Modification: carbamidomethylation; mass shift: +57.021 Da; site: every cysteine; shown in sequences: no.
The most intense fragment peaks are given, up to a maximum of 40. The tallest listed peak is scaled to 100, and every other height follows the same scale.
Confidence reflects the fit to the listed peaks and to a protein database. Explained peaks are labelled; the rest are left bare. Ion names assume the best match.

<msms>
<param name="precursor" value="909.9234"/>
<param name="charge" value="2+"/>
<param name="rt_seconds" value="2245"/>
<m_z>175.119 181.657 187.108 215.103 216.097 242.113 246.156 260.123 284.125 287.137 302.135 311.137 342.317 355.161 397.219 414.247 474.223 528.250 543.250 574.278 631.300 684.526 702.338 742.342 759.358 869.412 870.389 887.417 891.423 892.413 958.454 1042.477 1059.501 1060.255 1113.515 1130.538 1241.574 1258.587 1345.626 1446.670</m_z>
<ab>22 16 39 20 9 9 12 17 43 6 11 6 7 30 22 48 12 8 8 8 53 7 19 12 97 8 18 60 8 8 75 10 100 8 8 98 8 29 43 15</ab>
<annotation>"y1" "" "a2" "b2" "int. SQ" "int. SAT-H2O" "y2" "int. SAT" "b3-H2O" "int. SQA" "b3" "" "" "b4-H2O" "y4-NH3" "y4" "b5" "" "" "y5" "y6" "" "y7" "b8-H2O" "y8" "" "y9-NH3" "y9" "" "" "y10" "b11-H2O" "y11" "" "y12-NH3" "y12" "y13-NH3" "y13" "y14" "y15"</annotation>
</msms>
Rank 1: DVSATSQATAQGAGCPAAR
P(correct): 99%
PTMs: only the fixed ones
Chemical formula: C71H119N25O29S
Matched intensity: 92%
Bonds covered: 16 of 18
Protein's organism: Mycobacterium tuberculosis
Measured neutral mass: 1817.832 Da
Order taken from the database: D1-V2, P16-A17

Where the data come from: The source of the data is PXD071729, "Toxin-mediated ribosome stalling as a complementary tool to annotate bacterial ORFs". The sample was sourced from Mycobacterium tuberculosis H37Rv. The proteins were cleaved with trypsin. MS instrument: Orbitrap Eclipse.